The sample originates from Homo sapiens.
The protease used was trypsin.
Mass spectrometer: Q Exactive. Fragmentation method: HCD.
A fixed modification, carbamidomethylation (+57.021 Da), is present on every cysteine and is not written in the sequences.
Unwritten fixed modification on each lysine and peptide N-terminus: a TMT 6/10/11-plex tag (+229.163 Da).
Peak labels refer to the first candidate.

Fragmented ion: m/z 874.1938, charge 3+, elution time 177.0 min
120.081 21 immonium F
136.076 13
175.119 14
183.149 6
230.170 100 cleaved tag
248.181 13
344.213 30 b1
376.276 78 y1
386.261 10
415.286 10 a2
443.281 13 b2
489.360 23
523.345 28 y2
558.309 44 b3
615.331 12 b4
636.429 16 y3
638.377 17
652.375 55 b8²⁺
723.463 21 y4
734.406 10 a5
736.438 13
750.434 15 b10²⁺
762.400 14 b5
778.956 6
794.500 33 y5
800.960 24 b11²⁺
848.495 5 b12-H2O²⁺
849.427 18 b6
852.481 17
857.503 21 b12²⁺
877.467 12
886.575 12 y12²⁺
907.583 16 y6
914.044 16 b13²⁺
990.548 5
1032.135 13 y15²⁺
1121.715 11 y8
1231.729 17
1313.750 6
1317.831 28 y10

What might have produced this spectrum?
NVDGFSPKPVTLLASLFK - 0.99

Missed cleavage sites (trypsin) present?
No site was missed.